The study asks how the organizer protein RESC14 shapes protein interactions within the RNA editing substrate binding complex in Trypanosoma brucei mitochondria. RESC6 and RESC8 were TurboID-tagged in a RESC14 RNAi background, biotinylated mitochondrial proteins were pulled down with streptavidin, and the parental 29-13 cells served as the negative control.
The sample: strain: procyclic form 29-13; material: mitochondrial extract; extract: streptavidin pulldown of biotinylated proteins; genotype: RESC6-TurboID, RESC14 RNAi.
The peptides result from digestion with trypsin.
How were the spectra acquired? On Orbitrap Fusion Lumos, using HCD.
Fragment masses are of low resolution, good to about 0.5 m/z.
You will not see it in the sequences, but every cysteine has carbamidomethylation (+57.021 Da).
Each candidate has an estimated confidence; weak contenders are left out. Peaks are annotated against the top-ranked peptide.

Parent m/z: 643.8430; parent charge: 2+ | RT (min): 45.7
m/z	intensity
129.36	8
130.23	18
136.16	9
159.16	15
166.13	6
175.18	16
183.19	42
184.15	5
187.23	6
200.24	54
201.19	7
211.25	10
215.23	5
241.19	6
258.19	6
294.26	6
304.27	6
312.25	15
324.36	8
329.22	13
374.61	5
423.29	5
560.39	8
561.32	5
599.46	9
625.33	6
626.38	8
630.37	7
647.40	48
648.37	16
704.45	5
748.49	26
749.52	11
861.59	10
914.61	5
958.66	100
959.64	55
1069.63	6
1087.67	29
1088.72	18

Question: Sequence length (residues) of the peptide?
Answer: Length: 11 residues.

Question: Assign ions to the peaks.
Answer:
* 175.18 = y1 +R
* 304.27 = y2 +E
* 647.40 = y5 +PFV
* 324.36 = y5++
* 748.49 = y6 +T
* 861.59 = y7 +I
* 958.66 = y8 +P
* 1087.67 = y9 +E
* 200.24 = b2 +AQ
* 329.22 = b3 +E
* 630.37 = y5-NH3
* 1069.63 = y9-H2O
* 599.46 = y10-H2O++
* 183.19 = b2-NH3
* 312.25 = b3-NH3
* 648.37 = y5 iso1
* 749.52 = y6 iso1
* 959.64 = y8 iso1
* 1088.72 = y9 iso1

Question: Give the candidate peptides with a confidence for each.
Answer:
#1 AQEPITPFVER	0.99

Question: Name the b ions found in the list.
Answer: b2 and b3.

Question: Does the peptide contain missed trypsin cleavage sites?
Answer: No missed sites.